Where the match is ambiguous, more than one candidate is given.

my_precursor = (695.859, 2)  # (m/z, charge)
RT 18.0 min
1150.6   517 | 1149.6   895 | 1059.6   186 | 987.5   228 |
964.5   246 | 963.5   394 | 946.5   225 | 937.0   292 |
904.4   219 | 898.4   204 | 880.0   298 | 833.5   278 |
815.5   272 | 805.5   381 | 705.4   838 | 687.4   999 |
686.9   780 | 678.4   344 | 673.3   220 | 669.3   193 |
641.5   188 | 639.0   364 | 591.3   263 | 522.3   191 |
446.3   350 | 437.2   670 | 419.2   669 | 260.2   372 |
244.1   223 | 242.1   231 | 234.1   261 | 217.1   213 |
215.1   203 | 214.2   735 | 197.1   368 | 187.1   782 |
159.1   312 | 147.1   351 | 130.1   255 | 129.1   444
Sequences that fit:
  QIGEGTTIDEISK: 0.98
Calculated monoisotopic mass: 1389.6987 Da
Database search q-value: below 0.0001
Source protein: Oligoendopeptidase, pepF/M3 family (Nmar_1177, A9A5R8)
Order not shown by the fragments: Q1-I2, G3-E4, G5-T6, T7-I8, D9-I11
Peak labels: 129.1 is y(1)-H2O+, 147.1 is y(1)+, 214.2 is a(2)+, 217.1 is y(2)-NH3+, 234.1 is y(2)+, 242.1 is b(2)+, 591.3 is y(5)+, 669.3 is b(7)-H2O+, 686.9 is precursor-H2O++, 805.5 is y(7)+, 898.4 is b(9)-NH3+, 946.5 is y(9)-NH3+, 963.5 is y(9)+, 964.5 is y(9)+ iso1, 1149.6 is y(11)+, 1150.6 is y(11)+ iso1

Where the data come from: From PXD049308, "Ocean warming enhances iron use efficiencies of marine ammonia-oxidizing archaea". The sample under study is from Nitrosopumilus maritimus SCM1. Sample details: strain: SCM1; material: whole cells; medium: trace metal clean medium with 1 mM ammonia. Proteolysis was carried out with trypsin. MS used: Orbitrap Fusion. Expect fragment mass errors of up to 0.5 m/z.